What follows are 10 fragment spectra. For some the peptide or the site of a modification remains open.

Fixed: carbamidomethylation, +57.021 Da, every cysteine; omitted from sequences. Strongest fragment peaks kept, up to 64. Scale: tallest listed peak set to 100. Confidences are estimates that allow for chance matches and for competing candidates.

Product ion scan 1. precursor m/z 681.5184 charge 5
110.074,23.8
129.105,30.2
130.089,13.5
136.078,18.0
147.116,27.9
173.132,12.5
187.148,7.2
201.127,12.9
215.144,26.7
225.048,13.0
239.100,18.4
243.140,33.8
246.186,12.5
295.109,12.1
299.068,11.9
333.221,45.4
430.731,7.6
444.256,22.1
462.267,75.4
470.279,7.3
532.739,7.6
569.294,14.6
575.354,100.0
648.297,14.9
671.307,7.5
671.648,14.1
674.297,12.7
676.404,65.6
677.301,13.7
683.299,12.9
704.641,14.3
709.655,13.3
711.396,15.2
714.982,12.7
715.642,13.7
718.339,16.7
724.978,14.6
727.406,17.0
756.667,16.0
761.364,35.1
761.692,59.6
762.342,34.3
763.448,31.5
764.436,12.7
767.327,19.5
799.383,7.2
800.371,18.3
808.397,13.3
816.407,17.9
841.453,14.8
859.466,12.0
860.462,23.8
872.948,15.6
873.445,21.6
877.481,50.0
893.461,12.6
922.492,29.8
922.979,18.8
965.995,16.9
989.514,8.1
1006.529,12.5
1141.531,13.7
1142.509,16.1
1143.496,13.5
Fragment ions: y2 +VK at 246.19, y13^2 at 761.36, b19^3 at 762.34, y1-NH3 at 130.09, y8-H2O at 859.47, imm(H) at 110.07, imm(Y) at 136.08
Best match: [+42.0106]-GGPVEHYHLHLSSCHECLELENSTIESVK
Reliability: 60%
Other candidates: other (40%)

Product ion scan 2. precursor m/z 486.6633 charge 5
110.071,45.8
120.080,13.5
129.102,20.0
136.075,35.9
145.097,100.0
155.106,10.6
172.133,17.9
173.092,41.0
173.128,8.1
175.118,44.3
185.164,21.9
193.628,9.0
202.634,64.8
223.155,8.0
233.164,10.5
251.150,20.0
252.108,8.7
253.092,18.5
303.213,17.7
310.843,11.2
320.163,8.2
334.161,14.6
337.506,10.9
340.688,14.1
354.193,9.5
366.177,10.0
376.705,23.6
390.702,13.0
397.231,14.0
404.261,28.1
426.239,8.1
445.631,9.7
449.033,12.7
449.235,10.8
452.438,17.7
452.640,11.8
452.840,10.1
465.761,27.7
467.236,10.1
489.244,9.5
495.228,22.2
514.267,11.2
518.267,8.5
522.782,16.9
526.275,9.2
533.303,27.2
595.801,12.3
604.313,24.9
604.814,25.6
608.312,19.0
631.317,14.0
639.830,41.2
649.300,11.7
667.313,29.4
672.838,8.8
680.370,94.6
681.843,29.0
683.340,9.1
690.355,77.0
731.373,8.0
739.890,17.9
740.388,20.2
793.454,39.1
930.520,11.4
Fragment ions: y1 +R at 175.12, y2 +K at 303.21, y3 +T at 404.26, y3^2 at 202.63, y4 +E at 533.30, y5 +F at 680.37, y5^2 at 340.69, y6 +L at 793.45, y6^2 at 397.23, y7 +H at 930.52, y7^2 at 465.76, y7^3 at 310.84, y8^2 +N at 522.78, y9^2 +Y at 604.31, y10^2 +A at 639.83, y11^2 +T at 690.36, y12^2 +V at 739.89, y19^5 at 452.44, y3-H2O^2 at 193.63, y8-NH3^2 at 514.27, y9-NH3^2 at 595.80, y10-NH3^2 at 631.32, y11-NH3^2 at 681.84, y12-NH3^2 at 731.37, b6-H2O at 683.34, internal TA-CO at 145.10, internal TA at 173.09, internal HL-CO at 223.16, internal HL at 251.15, internal NH at 252.11, internal DH at 253.09, internal DHL at 366.18, internal NKDH at 495.23, imm(H) at 110.07, imm(F) at 120.08, imm(Y) at 136.08, y19^5 M+1 at 452.64, y19^5 M+2 at 452.84, y9^2 M+1 at 604.81, y12^2 M+1 at 740.39
Best match: [+43.0058]-KTANKDHLVTAYNHLFETKR
Reliability: 90%
Other candidates: none in contention
Modifications: carbamylation on the N-terminus; Chemical formula: C107H169N33O32; Bond coverage: 13 of 19; Protein match: Peptidyl-prolyl cis-trans isomerase FKBP3 (FKBP3, Q00688); Residues: 52-71; Species: Homo sapiens; Order not shown by the fragments: T2-L8

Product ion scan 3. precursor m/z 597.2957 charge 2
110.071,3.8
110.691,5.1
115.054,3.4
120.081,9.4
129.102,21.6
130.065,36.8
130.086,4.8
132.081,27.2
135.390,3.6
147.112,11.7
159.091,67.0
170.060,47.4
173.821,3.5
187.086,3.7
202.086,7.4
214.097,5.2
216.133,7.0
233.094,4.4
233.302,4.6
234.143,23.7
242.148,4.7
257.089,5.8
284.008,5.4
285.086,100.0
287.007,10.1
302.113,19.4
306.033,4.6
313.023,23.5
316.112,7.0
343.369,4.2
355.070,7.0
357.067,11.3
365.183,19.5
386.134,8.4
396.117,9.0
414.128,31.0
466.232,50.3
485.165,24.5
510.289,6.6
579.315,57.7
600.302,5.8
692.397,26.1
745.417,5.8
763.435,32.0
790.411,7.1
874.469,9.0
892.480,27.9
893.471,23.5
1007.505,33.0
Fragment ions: y1 +K at 147.11, y2 +S at 234.14, y3 +M at 365.18, y4 +T at 466.23, y5 +L at 579.32, y6 +L at 692.40, y7 +A at 763.44, y8 +E at 892.48, y9 +D at 1007.51, b2 +WD at 302.11, y1-H2O at 129.10, y1-NH3 at 130.09, y2-H2O at 216.13, y8-H2O at 874.47, internal TM at 233.09, internal DEA at 316.11, imm(W) at 159.09
Best match: WDEALLTMSK
Reliability: 99%
Other candidates: none in contention
Modifications: none; Chemical formula: C53H84N12O17S; Bond coverage: 9 of 9; Protein match: Peptidyl-prolyl cis-trans isomerase FKBP3 (FKBP3, Q00688); Residues: 175-184; Species: Homo sapiens; Order not shown by the fragments: none

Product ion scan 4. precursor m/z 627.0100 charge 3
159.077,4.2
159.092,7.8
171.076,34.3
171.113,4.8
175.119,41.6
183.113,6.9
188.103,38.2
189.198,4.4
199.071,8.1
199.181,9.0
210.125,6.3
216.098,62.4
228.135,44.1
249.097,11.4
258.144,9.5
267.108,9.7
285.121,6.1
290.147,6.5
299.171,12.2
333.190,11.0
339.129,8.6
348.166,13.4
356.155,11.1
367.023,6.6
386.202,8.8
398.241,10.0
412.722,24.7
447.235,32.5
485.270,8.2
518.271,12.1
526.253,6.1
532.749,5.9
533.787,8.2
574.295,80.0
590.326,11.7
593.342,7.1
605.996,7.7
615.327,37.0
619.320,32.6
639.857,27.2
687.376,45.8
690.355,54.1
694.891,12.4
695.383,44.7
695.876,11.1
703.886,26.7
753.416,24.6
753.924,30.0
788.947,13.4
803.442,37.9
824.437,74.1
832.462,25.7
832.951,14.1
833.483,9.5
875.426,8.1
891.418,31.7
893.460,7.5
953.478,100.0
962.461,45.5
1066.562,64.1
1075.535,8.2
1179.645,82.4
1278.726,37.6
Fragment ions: y1 +R at 175.12, y2 +D at 290.15, y5 +GNL at 574.30, y6 +I at 687.38, y7 +H at 824.44, y7^2 at 412.72, y8 +E at 953.48, y9 +I at 1066.56, y9^2 at 533.79, y10 +L at 1179.65, y10^2 at 590.33, y11 +V at 1278.73, y11^2 at 639.86, y12^2 +Q at 703.89, y13^2 +V at 753.42, y14^2 +A at 788.95, y15^2 +S at 832.46, b2 +NT at 216.10, y3-NH3 at 386.20, y12-H2O^2 at 694.89, y12-NH3^2 at 695.38, b2-NH3 at 199.07, b3-H2O at 285.12, b4-H2O at 356.16, a2 at 188.10, internal SA at 159.08, internal AV at 171.11, internal VQ at 228.14, internal EH-H2O at 249.10, internal SAV at 258.14, internal EH at 267.11, internal AVQ at 299.17, internal AVQV at 398.24, y13^2 M+1 at 753.92
Best match: NTSAVQVLIEHIGNLDR
Reliability: 90%
Other candidates: none in contention
Modifications: none; Chemical formula: C80H135N25O27; Bond coverage: 13 of 16; Protein match: Clathrin heavy chain 1 (CLTC, Q00610); Residues: 1078-1094; Species: Homo sapiens; Order not shown by the fragments: N1-T2, G13-L15

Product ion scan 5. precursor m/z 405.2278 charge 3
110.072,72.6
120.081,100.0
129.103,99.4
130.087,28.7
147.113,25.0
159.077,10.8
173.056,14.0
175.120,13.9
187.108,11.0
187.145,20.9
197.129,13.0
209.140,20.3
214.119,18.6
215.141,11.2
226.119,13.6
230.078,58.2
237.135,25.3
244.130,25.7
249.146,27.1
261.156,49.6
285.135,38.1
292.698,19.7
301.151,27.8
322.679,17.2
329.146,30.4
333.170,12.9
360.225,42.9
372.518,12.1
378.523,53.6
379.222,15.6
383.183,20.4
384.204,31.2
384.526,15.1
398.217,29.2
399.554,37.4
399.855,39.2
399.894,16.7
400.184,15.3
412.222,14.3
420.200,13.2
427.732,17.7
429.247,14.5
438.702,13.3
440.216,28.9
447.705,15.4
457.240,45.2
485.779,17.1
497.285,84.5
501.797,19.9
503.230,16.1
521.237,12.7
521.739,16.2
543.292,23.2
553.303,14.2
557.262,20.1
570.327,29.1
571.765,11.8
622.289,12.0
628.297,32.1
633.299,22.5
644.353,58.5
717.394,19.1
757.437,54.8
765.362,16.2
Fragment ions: y1 +K at 147.11, y2 +N at 261.16, y3 +V at 360.23, y4 +H at 497.29, y4^2 at 249.15, y5 +F at 644.35, y5^2 at 322.68, y6 +L at 757.44, y6^2 at 379.22, y9^2 +GGV at 485.78, y10^2 +D at 543.29, b2 +KD at 244.13, b3 +G at 301.15, b5 +GV at 457.24, b6 +L at 570.33, b7 +F at 717.39, b8^2 +H at 427.73, y1-H2O at 129.10, y1-NH3 at 130.09, b2-H2O at 226.12, b5-NH3 at 440.22, b6-NH3 at 553.30, a5 at 429.25, precursor-NH3^3 at 399.55, internal DG at 173.06, internal HV-CO at 209.14, internal VN at 214.12, internal DGG at 230.08, internal HV at 237.14, internal FH at 285.14, internal DGGV at 329.15, internal FHV at 384.20, internal LFH at 398.22, imm(H) at 110.07, imm(F) at 120.08
Best match: KDGGVLFHVNK
Reliability: 99%
Other candidates: none in contention
Modifications: none; Chemical formula: C55H88N16O15; Bond coverage: 9 of 10; Protein match: Tubulinyl-Tyr carboxypeptidase 2 (VASH2, Q86V25); Residues: 43-53; Species: Homo sapiens; Order not shown by the fragments: G4-V5

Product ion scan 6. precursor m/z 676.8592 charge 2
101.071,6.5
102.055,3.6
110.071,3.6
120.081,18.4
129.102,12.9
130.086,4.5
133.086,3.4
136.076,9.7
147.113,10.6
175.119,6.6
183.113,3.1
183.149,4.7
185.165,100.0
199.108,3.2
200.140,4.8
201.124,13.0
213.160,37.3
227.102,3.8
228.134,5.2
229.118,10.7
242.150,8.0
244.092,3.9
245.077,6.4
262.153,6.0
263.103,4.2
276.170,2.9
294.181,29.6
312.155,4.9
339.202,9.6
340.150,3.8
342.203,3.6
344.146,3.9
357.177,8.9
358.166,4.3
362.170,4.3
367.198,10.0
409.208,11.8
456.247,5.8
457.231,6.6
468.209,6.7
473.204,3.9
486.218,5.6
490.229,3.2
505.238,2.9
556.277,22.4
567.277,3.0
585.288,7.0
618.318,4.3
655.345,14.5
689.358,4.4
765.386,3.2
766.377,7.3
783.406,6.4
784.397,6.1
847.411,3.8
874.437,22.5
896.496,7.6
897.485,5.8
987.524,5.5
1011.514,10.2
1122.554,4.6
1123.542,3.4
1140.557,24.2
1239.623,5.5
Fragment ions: y1 +K at 147.11, y2 +F at 294.18, y3 +D at 409.21, y4 +F at 556.28, y5 +V at 655.35, y6 +Q at 783.41, y7 +I at 896.50, y8 +N[+0.9840] at 1011.51, y9 +E at 1140.56, y10 +V at 1239.62, b2 +IV at 213.16, b3 +E at 342.20, b4 +N[+0.9840] at 457.23, y1-H2O at 129.10, y1-NH3 at 130.09, y2-H2O at 276.17, y6-H2O at 765.39, y6-NH3 at 766.38, y9-H2O at 1122.55, a2 at 185.17, internal QV-CO at 200.14, internal VE-CO at 201.12, internal QV at 228.13, internal VE at 229.12, internal IQ at 242.15, internal EN[+0.9840] at 245.08, internal FD at 263.10, internal VEN[+0.9840] at 344.15, internal N[+0.9840]IQ at 357.18, internal VFD at 362.17, internal N[+0.9840]IQV at 456.25, internal EN[+0.9840]IQ at 486.22, internal QVFD at 490.23, imm(Q) at 101.07, imm(E) at 102.06, imm(F) at 120.08
Best match: IVEN[+0.9840]IQVFDFK
Reliability: 98%
Other candidates: none in contention
Modifications: deamidation on N4; Chemical formula: C64H97N13O19; Bond coverage: 10 of 10; Order not shown by the fragments: none

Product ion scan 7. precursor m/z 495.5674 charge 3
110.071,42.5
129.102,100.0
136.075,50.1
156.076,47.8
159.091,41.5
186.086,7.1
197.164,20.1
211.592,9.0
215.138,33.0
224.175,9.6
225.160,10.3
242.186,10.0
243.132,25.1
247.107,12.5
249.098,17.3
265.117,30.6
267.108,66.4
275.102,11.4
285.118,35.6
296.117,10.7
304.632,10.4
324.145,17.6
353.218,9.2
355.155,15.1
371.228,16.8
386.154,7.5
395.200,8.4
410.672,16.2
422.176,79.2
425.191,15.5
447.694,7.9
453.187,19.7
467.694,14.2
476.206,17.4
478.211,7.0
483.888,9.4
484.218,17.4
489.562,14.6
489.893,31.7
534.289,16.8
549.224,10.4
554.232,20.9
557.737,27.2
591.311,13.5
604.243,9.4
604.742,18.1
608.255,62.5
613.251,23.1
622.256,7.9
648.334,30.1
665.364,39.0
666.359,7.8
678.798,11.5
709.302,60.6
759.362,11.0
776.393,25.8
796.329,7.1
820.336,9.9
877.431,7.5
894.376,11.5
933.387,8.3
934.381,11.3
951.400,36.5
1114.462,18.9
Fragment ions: y1 +H at 156.08, y2 +E at 285.12, y3 +H at 422.18, y3^2 at 211.59, y4 +W at 608.26, y4^2 at 304.63, y5 +T at 709.30, y5^2 at 355.16, y7 +GQ at 894.38, y7^2 at 447.69, y8 +G at 951.40, y8^2 at 476.21, y9 +Y at 1114.46, y9^2 at 557.74, y10^2 +E at 622.26, y11^2 +L at 678.80, b2 +KL at 242.19, b3 +E at 371.23, b4 +Y at 534.29, b5 +G at 591.31, b6 +G at 648.33, b7 +Q at 776.39, b8 +T at 877.43, y2-H2O at 267.11, y6-NH3 at 820.34, y6-NH3^2 at 410.67, y8-H2O at 933.39, y8-NH3 at 934.38, y8-NH3^2 at 467.69, y9-NH3^2 at 549.22, y10-H2O^2 at 613.25, b2-H2O at 224.18, b2-NH3 at 225.16, b3-H2O at 353.22, b7-NH3 at 759.36, precursor-H2O^3 at 489.56, precursor-NH3^3 at 489.89, internal GQ at 186.09, internal LE-CO at 215.14, internal LE at 243.13, internal WH at 324.15, internal TWH at 425.19, internal WHE at 453.19, internal TWHE at 554.23, imm(H) at 110.07, imm(Y) at 136.08, imm(W) at 159.09
Best match: KLEYGGQTWHEH
Reliability: 99%
Other candidates: none in contention
Modifications: none; Chemical formula: C67H93N19O20; Bond coverage: 11 of 11; Protein match: Four and a half LIM domains protein 3 (FHL3, Q13643); Residues: 114-125; Species: Homo sapiens; Order not shown by the fragments: none

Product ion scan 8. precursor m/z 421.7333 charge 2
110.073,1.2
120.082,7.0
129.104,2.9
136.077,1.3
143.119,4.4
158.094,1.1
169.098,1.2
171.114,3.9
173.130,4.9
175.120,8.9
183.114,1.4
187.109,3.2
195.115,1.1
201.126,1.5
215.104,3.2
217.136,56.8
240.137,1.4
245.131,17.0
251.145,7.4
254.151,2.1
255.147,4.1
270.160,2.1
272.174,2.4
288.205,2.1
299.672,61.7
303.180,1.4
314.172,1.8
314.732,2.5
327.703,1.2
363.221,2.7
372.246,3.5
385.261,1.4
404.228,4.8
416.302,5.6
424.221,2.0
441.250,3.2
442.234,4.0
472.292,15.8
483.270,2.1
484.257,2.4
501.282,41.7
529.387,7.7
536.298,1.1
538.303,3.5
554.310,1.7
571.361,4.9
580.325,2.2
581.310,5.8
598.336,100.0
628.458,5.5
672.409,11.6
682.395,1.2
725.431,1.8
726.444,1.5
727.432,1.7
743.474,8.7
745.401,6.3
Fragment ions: y1 +R at 175.12, y2 +Q at 303.18, y3 +T at 404.23, y4 +P at 501.28, y4^2 at 251.15, y5 +P at 598.34, y5^2 at 299.67, y6 +F at 745.40, b2 +PF at 245.13, y1-NH3 at 158.09, y4-H2O at 483.27, y4-NH3 at 484.26, y5-H2O at 580.33, y5-NH3 at 581.31, a2 at 217.14, internal PP at 195.12, internal PPTQ at 424.22, imm(F) at 120.08
Best match: PFPPTQR
Reliability: 99%
Other candidates: none in contention
Modifications: none; Chemical formula: C39H59N11O10; Bond coverage: 6 of 6; Protein match: Serine/threonine-protein phosphatase 2B catalytic subunit gamma isoform (PPP3CC, P48454); Residues: 19-25; Species: Homo sapiens; Order not shown by the fragments: none

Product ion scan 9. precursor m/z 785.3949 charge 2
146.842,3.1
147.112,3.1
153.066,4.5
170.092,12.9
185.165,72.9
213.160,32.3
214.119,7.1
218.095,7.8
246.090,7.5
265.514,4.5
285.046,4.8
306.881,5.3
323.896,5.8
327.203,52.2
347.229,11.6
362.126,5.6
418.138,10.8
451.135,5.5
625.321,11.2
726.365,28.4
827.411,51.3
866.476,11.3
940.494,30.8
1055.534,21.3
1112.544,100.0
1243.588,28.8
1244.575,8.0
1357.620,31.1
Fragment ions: y1 +K at 147.11, y3 +TV at 347.23, y5 +YD at 625.32, y6 +T at 726.37, y7 +T at 827.41, y8 +L at 940.49, y9 +D at 1055.53, y10 +G at 1112.54, y11 +M at 1243.59, y12 +N at 1357.62, b2 +LV at 213.16, b3 +N at 327.20, a2 at 185.17, internal VN at 214.12, internal NM-CO at 218.10, internal NM at 246.09, internal NMGD at 418.14
Best match: LVNMGDLTTYDTVK
Reliability: 99%
Other candidates: none in contention
Modifications: none; Chemical formula: C68H112N16O24S; Bond coverage: 10 of 13; Protein match: Mitochondrial uncoupling protein 4 (SLC25A27, O95847); Residues: 202-215; Species: Homo sapiens; Order not shown by the fragments: L1-V2, Y10-D11, T12-V13

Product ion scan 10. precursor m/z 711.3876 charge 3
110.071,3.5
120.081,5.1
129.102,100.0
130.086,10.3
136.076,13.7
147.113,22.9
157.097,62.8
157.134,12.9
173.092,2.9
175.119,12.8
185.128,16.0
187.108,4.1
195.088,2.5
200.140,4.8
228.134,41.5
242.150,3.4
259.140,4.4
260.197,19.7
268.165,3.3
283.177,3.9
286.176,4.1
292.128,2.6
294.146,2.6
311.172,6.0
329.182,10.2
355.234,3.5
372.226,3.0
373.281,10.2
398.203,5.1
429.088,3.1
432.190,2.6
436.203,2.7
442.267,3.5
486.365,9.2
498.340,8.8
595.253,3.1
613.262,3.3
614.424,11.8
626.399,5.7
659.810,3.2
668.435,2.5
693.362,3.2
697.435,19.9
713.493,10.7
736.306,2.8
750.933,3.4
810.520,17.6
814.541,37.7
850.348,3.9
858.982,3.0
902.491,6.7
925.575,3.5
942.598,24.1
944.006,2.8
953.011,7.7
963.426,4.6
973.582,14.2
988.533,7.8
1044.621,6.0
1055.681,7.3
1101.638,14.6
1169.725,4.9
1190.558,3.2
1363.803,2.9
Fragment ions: y1 +K at 147.11, y2 +I at 260.20, y3 +L at 373.28, y4 +L at 486.37, y5 +Q at 614.42, y6 +V at 713.49, y7 +T at 814.54, y8 +Q at 942.60, y9 +L at 1055.68, y10 +N at 1169.73, y12 +GH at 1363.80, y13^2 +H at 750.93, y16^2 +STD at 902.49, y17^2 +T at 953.01, y18^2 +A at 988.53, b1 +[+43.0058]-L at 157.10, b2 +A at 228.13, b3 +T at 329.18, b9 at 963.43, b11 +NL at 1190.56, b12^2 +Q at 659.81, y1-NH3 at 130.09, y8-NH3 at 925.58, y17-H2O^2 at 944.01, b3-H2O at 311.17, b4-H2O at 398.20, a1 at 129.10, a2 at 200.14, internal AT at 173.09, internal HG at 195.09, internal LQ at 242.15, internal QLL at 355.23, internal LQTV at 442.27, imm(H) at 110.07
Best match: [+43.0058]-LATSTDHGHNLQTVQLLIK
Reliability: 99%
Other candidates: none in contention
Modifications: carbamylation on the N-terminus; Chemical formula: C92H154N28O30; Bond coverage: 15 of 18; Protein match: Spectrin beta chain, non-erythrocytic 1 (SPTBN1, Q01082); Residues: 1507-1525; Species: Homo sapiens; Order not shown by the fragments: S4-D6, G8-H9

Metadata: Species sampled: Homo sapiens. Peptide fragmentation: HCD.